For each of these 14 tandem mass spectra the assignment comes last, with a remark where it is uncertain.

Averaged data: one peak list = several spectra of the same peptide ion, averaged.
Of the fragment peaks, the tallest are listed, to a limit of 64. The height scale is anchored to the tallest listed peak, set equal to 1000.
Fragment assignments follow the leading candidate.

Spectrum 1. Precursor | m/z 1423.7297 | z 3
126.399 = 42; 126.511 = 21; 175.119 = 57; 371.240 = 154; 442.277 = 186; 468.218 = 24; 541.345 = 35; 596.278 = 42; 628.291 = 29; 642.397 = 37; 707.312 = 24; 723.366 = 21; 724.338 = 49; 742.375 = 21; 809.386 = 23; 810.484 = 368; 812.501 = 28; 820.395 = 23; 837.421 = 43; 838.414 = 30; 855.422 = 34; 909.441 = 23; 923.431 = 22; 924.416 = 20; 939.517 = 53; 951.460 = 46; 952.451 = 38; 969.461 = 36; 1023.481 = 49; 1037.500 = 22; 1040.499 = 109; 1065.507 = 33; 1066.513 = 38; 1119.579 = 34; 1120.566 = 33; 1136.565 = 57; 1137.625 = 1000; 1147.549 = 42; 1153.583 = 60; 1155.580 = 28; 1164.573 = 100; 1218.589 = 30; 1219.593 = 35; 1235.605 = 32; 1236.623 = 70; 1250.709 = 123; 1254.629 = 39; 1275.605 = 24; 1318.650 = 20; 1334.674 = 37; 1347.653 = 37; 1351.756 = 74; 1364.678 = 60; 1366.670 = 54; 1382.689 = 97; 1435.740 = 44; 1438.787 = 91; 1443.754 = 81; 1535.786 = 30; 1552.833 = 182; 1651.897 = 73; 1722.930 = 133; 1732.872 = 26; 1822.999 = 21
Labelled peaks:
y1 +R	175.119
y3 +PV	371.240
y4 +A	442.277
y5 +V	541.345
y6 +T	642.397
y8 +PA	810.484
y9 +E	939.517
y11 +PT	1137.625
y12 +L	1250.709
y13 +T	1351.756
y14 +S	1438.787
y15 +N	1552.833
y16 +V	1651.897
y17 +A	1722.930
b6	628.291
b8 +LN	855.422
b9 +N	969.461
b10 +A	1040.499
b11 +L	1153.583
b12 +T	1254.629
b13 +Q	1382.689
y27-17^2+	1435.740
b7-18	723.366
b9-18	951.460
b10-17	1023.481
b11-17	1136.565
b12-18	1236.623
b13-18	1364.678
b9-18 isotope	952.451
Candidate sequences:
1. VEVQGDLNNALTQPQN[Deamidated]QQQLNNVAVNSTLPTEPATVAPVR (prob. 35%)
2. VEVQGDLNNALTQPQNQQQLN[Deamidated]NVAVNSTLPTEPATVAPVR (prob. 35%)
3. VEVQGDLNNALTQPQNQQQLNN[Deamidated]VAVNSTLPTEPATVAPVR (prob. 25%)

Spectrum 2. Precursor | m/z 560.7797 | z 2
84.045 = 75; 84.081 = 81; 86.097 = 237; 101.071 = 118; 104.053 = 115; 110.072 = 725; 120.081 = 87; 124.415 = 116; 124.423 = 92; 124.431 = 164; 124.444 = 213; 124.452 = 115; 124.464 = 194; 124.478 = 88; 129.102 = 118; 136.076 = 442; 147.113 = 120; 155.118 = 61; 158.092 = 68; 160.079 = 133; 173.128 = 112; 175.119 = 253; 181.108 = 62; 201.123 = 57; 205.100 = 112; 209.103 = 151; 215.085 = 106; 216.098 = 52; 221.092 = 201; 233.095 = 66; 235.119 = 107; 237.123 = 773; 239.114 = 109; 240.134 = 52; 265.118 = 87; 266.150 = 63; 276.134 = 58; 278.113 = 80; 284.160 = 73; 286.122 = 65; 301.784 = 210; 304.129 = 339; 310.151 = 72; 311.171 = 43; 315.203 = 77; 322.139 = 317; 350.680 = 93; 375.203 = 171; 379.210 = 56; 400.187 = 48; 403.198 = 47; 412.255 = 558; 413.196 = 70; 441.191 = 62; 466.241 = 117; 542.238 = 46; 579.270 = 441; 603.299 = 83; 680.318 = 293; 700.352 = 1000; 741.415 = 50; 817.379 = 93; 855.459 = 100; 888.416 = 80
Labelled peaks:
y1 +K	147.113
y3 +PA	315.203
y4 +P	412.255
y7 +ESL	741.415
b2 +TY	265.118
y1-18	129.102
y2-17	201.123
a2	237.123
internal-PPA	266.150
imm. E-18	84.045
imm. K-17	84.081
imm. L/I	86.097
imm. Y	136.076
Candidate sequences:
1. TYN[Deamidated]ESLPPAK (prob. 99%)

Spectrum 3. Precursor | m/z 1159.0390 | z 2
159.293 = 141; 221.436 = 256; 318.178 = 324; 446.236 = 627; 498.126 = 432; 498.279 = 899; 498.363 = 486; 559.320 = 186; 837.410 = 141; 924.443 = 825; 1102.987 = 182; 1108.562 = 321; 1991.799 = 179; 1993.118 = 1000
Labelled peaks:
y3 +NGK	318.178
y5 +GA	446.236
y6 +L	559.320
y8 +DY	837.410
y9 +S	924.443
y11 +AI	1108.562
Candidate sequences:
1. VIGTATS[Phospho]ENGAQAISDYLGANGK (prob. 35%)
2. VIGTAT[Phospho]SENGAQAISDYLGANGK (prob. 25%)
3. VIGT[Phospho]ATSENGAQAISDYLGANGK (prob. 25%)

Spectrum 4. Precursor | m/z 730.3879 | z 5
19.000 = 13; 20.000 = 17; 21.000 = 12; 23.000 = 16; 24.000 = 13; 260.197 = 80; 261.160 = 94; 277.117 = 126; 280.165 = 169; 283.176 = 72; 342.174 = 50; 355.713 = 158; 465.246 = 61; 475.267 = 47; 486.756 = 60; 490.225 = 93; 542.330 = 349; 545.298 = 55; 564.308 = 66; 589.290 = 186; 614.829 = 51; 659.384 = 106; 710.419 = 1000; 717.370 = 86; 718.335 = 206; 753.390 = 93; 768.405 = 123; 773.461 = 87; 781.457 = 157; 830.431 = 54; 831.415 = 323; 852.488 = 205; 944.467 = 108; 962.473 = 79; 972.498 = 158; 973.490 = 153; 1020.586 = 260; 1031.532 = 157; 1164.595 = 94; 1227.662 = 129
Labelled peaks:
y6	542.330
y8 +PA	710.419
y8^2+	355.713
y9 +A	781.457
y10 +A	852.488
y12 +PA	1020.586
b6	545.298
b11	1164.595
internal-FE	277.117
internal-PAPAAG	465.246
Candidate sequences:
1. VSTGSLIMVFEVAGEAGAAAPAAKQEAAPAAAPAPAAGVK (prob. 60%)

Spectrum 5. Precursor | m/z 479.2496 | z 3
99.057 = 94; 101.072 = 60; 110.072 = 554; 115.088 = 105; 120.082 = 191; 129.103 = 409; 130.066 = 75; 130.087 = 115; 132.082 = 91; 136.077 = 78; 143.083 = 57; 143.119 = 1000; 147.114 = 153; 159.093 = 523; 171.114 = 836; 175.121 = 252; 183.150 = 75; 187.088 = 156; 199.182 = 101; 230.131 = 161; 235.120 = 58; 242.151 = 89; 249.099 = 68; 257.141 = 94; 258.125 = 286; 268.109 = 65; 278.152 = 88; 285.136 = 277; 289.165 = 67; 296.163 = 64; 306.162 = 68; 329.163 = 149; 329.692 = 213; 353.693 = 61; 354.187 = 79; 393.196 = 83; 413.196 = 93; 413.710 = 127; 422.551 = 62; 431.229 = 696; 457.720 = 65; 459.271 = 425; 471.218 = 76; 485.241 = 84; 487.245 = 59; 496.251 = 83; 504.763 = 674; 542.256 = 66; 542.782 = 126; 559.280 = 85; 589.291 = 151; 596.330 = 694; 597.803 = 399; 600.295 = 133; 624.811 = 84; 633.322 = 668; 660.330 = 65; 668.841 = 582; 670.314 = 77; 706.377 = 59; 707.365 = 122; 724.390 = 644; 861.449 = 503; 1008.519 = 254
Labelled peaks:
y1 +R	175.121
y2 +N	289.165
y4 +GL	459.271
y5 +H	596.330
y6 +Q	724.390
y7 +H	861.449
y7^2+	431.229
y8 +F	1008.519
y8^2+	504.763
y9^2+ +W	597.803
y10^2+ +A	633.322
y10^3+	422.551
y11^2+ +A	668.841
b2 +VA	171.114
b3 +A	242.151
y6-17	707.365
y6-17^2+	354.187
y8-17^2+	496.251
y9-17^2+	589.291
y10-17^2+	624.811
y11-17^2+	660.330
a2	143.119
internal-AA-28	115.088
internal-AA	143.083
internal-AW-28	230.131
internal-FH-28	257.141
internal-AW	258.125
internal-FH	285.136
internal-AAW	329.163
internal-FHQ	413.196
internal-WFH	471.218
internal-AWFH	542.256
imm. Q	101.072
imm. H	110.072
imm. F	120.082
imm. W	159.093
Candidate sequences:
1. VAAWFHQHGLNR (prob. 99%)

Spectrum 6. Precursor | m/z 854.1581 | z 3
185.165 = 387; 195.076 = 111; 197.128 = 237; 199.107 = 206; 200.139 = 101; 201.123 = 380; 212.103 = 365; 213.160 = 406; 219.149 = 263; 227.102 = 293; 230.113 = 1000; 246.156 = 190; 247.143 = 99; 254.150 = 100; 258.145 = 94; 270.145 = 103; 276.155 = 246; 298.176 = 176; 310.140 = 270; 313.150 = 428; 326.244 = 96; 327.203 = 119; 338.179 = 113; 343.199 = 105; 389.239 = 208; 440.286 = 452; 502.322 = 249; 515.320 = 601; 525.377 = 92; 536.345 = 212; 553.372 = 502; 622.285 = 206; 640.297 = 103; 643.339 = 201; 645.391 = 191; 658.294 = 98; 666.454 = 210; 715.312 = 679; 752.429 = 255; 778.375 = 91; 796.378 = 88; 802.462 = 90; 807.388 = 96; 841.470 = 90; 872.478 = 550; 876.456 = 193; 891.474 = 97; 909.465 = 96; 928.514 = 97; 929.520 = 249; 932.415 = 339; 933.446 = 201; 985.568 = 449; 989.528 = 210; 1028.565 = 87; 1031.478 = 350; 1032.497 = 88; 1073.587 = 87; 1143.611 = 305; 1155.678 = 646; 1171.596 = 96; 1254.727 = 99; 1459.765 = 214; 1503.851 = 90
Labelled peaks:
y2 +EK	276.155
y3 +L	389.239
y4 +L	502.322
y7 +NQQ	872.478
y8 +I	985.568
y10 +GI	1155.678
b2 +VL	213.160
b3 +I	326.244
b4 +N	440.286
b5 +L	553.372
b6 +L	666.454
y2-18	258.145
b5-17	536.345
a2	185.165
a5	525.377
Candidate sequences:
1. VLINLLPN[Deamidated]TPETVGIINQQLLEK (prob. 99%)

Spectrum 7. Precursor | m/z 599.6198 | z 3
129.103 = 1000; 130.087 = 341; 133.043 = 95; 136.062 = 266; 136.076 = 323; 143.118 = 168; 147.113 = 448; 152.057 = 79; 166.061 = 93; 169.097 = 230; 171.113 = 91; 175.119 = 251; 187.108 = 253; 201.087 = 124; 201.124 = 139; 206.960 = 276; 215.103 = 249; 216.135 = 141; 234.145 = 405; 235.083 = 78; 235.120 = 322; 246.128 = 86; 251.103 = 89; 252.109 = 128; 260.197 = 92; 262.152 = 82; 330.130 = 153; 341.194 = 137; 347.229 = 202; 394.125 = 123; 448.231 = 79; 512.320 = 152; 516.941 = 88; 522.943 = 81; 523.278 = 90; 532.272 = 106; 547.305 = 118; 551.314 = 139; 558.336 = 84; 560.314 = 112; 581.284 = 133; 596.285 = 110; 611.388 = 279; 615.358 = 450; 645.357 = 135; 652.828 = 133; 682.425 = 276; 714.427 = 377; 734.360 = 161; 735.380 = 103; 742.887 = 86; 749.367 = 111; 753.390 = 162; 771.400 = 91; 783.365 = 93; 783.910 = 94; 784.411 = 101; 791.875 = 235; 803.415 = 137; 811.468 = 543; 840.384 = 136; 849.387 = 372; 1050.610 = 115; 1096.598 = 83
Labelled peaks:
y1 +K	147.113
y2 +I	260.197
y5 +DAT	547.305
y12^2+	652.828
y13^2+ +Y	734.360
y14^2+ +D	791.875
y15^2+ +D	849.387
b2 +VD	215.103
b3 +D	330.130
y1-18	129.103
y1-17	130.087
y14-17^2+	783.365
y15-18^2+	840.384
a2	187.108
internal-DDY	394.125
imm. Y	136.076
Candidate sequences:
1. VDDYGHHPTEVDATIK (prob. 90%)

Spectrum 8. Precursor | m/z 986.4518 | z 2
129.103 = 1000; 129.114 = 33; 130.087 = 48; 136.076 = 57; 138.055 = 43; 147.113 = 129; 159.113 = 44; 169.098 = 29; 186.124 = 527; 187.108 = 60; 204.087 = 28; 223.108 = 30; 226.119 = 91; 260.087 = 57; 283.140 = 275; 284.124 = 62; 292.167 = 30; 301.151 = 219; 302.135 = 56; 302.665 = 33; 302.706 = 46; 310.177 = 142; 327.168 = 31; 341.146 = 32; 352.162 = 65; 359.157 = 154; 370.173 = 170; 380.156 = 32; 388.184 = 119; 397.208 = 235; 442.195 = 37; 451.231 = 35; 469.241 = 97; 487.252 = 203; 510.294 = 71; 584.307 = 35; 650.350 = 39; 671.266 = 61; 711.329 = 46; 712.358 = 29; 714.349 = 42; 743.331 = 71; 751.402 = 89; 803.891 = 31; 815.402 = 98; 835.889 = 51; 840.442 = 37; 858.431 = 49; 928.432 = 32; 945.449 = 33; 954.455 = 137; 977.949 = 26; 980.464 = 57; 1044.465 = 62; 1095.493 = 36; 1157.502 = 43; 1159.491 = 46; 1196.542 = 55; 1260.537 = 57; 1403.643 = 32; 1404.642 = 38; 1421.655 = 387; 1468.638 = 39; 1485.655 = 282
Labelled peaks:
y1 +K	147.113
y2 +Y	310.177
y3 +S	397.208
y4 +I	510.294
y6 +GM[Oxidation]	714.349
y7 +T	815.402
y9 +ND	1044.465
y10 +D	1159.491
y11 +T	1260.537
y13 +PQ	1485.655
y13^2+	743.331
y15^2+ +GK	835.889
b2 +VS	187.108
b3 +D	302.135
b4 +G	359.157
b5 +K	487.252
b6 +P	584.307
b7 +Q	712.358
b9 +TD	928.432
b11 +ND	1157.502
y1-18	129.103
y1-17	130.087
y2-18	292.167
y6-64	650.350
y7-64	751.402
y9-64	980.464
y10-64	1095.493
y11-64	1196.542
y13-64	1421.655
y13-17	1468.638
y13-64^2+	711.329
y15-64^2+	803.891
b2-18	169.098
b3-18	284.124
b4-18	341.146
b5-18	469.241
a2	159.113
parent-64^2+	954.455
parent-17^2+	977.949
internal-SDG	260.087
internal-DGK	301.151
internal-PQT	327.168
internal-SDGK	388.184
internal-PQTD	442.195
internal-PQTDND	671.266
imm. Y	136.076
Candidate sequences:
1. VSDGKPQTDNDTGM[Oxidation]ISYK (prob. 99%)

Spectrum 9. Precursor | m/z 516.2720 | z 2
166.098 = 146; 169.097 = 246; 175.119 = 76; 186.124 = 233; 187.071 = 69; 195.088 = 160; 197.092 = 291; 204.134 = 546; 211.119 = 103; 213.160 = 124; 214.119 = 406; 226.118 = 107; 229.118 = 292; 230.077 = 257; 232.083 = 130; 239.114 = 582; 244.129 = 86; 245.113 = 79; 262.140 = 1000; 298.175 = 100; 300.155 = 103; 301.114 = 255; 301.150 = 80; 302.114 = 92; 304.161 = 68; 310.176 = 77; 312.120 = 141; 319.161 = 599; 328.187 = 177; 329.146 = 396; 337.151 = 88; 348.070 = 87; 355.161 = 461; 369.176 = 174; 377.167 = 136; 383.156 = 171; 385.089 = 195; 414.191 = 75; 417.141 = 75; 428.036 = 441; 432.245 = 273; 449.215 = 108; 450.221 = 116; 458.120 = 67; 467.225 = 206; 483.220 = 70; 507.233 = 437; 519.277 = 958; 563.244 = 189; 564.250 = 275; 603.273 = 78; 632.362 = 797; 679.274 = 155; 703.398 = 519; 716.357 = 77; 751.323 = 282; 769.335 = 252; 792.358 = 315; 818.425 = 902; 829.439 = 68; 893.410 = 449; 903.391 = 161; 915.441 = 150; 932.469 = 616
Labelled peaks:
y2 +GK	204.134
y3 +D	319.161
y4 +I	432.245
y5 +S	519.277
y6 +L	632.362
y7 +A	703.398
y8 +D	818.425
y9 +N	932.469
b2 +VN	214.119
b3 +D	329.146
y9-17	915.441
b2-17	197.092
b3-17	312.120
b4-17	383.156
a2	186.124
a3	301.150
internal-DA	187.071
internal-ID	229.118
internal-ND	230.077
internal-DAL	300.155
internal-NDA	301.114
internal-NDA isotope	302.114
Candidate sequences:
1. VNDALSIDGK (prob. 99%)

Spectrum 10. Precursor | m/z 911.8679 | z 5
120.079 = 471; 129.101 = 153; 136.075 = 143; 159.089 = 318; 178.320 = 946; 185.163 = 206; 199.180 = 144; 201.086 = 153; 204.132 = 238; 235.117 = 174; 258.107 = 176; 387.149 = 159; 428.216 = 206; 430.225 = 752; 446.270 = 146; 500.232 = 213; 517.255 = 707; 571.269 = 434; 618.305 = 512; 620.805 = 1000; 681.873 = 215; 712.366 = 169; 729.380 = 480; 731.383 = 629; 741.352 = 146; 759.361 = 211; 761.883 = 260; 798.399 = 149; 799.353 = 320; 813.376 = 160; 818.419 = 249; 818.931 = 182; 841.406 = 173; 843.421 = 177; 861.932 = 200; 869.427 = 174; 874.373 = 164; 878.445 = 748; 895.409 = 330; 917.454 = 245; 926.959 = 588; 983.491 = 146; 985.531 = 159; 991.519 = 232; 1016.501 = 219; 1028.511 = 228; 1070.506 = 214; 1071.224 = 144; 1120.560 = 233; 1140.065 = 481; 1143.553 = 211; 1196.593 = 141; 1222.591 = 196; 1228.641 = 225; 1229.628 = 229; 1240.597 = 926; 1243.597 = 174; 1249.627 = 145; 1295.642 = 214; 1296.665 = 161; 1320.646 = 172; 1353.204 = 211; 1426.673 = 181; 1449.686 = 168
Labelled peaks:
y4	446.270
y7 +PAD	729.380
y10 +GEL	1028.511
y11 +N[Deamidated]	1143.553
y12 +P	1240.597
y12^2+	620.805
y13 +W	1426.673
y16^2+ +TEV	878.445
y17^2+ +P	926.959
y18^2+ +L	983.491
b14^2+	761.883
b15^2+ +L	818.419
b16^2+ +S	861.932
b24^2+	1295.642
y7-17	712.366
y12-18	1222.591
y16-18^2+	869.427
b17-18^2+	917.454
b19-18^2+	1016.501
imm. Y	136.075
imm. W	159.089
b15^2+ isotope	818.931
Candidate sequences:
1. VTGGLHQRPEYNVALSEPTLDLAQLPTEVWPN[Deamidated]GELPADLASR (prob. 90%)

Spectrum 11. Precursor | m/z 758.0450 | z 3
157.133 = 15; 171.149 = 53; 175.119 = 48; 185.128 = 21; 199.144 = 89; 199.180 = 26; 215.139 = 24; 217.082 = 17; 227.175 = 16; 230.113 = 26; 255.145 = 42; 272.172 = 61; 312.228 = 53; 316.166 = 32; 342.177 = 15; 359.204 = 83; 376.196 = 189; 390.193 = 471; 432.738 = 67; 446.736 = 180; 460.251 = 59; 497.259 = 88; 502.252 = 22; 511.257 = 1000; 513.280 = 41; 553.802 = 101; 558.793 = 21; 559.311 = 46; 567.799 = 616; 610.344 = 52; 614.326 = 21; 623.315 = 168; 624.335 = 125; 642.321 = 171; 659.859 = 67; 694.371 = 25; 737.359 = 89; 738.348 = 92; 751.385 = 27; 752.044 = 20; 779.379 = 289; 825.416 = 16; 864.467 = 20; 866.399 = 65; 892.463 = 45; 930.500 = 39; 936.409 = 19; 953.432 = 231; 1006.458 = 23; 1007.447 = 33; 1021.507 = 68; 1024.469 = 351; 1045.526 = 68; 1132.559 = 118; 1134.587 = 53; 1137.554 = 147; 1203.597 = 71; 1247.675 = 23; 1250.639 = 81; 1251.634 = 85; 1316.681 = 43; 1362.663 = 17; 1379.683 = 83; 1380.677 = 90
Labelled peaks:
y1 +R	175.119
y2 +P	272.172
y3 +S	359.204
y4 +T	460.251
y5 +Y	623.315
y6 +N[Deamidated]	738.348
y12	1380.677
b4	513.280
b5 +E	642.321
b6 +H	779.379
b6^2+	390.193
b7 +I	892.463
b7^2+	446.736
b8 +E	1021.507
b8^2+	511.257
b9 +L	1134.587
b9^2+	567.799
b10 +I	1247.675
b10^2+	624.335
b11^2+ +A	659.859
b14^2+ +SEN[Deamidated]	825.416
y2-17	255.145
y3-17	342.177
y8-18	936.409
y9-18	1007.447
y12-18	1362.663
b8-18^2+	502.252
b9-18^2+	558.793
b12-18^2+	694.371
a5	614.326
a6	751.385
a7	864.467
parent-18^3+	752.044
internal-IA-28	157.133
internal-IA	185.128
internal-LI-28	199.180
internal-SE	217.082
internal-LI	227.175
Candidate sequences:
1. VRQEEHIELIASEN[Deamidated]YTSPR (prob. 99%)

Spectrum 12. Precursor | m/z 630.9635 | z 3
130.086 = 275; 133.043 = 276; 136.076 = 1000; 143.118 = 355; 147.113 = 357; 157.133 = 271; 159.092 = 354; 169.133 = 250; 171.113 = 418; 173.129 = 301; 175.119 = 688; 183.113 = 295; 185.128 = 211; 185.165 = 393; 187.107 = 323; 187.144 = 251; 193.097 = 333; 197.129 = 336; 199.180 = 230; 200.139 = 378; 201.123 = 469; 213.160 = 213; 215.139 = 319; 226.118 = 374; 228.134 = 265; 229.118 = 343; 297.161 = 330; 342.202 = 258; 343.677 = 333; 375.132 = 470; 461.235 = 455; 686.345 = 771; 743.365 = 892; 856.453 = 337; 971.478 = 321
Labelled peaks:
y1 +K	147.113
y4 +AQD	461.235
y6 +PQ	686.345
y6^2+	343.677
y7 +G	743.365
y8 +L	856.453
y9 +D	971.478
b2 +VA	171.113
y1-17	130.086
a2	143.118
internal-C[Carbamidomethyl]VD	375.132
imm. C(cam)	133.043
Candidate sequences:
1. VAMDMIC[Carbamidomethyl]VDLGPQAQDK (prob. 90%)

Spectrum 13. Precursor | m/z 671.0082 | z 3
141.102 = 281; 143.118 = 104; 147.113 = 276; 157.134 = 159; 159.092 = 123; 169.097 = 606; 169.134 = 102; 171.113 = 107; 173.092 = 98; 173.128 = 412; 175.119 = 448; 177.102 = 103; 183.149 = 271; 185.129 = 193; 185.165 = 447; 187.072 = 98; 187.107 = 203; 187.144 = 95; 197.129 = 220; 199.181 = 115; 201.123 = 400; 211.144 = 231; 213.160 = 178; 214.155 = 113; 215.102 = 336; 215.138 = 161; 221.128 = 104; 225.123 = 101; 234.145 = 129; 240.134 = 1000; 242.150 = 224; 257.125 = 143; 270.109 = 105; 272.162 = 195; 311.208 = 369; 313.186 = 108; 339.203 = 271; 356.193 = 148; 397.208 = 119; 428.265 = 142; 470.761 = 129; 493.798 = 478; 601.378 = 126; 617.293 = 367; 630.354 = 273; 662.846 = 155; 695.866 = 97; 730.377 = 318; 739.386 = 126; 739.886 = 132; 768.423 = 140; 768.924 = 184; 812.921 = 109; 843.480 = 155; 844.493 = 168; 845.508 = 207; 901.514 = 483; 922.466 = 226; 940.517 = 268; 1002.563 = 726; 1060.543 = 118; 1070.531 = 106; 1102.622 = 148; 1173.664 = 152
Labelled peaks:
y1 +K	147.113
y5	601.378
y7 +MI	845.508
y12^2+	695.866
y13^2+ +S	739.386
y14^2+ +F	812.921
b2 +VD	215.102
y13-18^2+	730.377
a2	187.107
y13^2+ isotope	739.886
Candidate sequences:
1. VDATFSSGC[Carbamidomethyl]QLMINAIRK (prob. 90%)

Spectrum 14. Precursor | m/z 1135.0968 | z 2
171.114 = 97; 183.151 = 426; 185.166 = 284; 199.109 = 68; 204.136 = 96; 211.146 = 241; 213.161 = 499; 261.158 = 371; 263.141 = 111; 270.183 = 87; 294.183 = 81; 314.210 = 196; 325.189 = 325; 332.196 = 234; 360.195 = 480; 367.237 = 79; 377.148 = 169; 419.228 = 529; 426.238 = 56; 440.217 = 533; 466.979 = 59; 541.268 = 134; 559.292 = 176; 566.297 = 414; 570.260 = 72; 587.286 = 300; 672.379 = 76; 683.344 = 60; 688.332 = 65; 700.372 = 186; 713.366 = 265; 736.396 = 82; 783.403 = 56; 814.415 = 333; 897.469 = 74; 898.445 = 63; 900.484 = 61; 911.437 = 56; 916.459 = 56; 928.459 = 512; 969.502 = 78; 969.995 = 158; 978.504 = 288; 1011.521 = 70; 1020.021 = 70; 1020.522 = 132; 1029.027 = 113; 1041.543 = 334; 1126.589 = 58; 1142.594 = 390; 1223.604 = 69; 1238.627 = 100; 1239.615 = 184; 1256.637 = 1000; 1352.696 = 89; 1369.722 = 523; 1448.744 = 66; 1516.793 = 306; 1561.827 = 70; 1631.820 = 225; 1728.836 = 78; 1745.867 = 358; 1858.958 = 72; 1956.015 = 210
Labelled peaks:
y2 +GK	204.136
y3 +G	261.158
y4 +A	332.196
y5 +S	419.228
y6 +F	566.297
y7 +F	713.366
y8 +T	814.415
y9 +N	928.459
y10 +L	1041.543
y11 +T	1142.594
y12 +N	1256.637
y13 +I	1369.722
y14 +F	1516.793
y15 +D	1631.820
y16 +N	1745.867
y17 +I	1858.958
y18 +P	1956.015
y18^2+	978.504
y19^2+ +T	1029.027
b2 +VL	213.161
b3 +T	314.210
b8	900.484
y9-17	911.437
y12-18	1238.627
y12-17	1239.615
y13-17	1352.696
y16-17	1728.836
y18-18^2+	969.502
y18-17^2+	969.995
y19-18^2+	1020.021
y19-17^2+	1020.522
b7-17	736.396
a2	185.166
parent-17^2+	1126.589
internal-TP-28	171.114
internal-PI-28	183.151
internal-TP	199.109
internal-PI	211.146
internal-PIN	325.189
internal-NDF	377.148
internal-TPIN	426.238
internal-PIND	440.217
internal-PINDF	587.286
internal-PINDFI	700.372
Candidate sequences:
1. VLTPINDFINTLNTFFSAGGK (prob. 99%)

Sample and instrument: The sample material stems from Escherichia coli. Frag. method: HCD.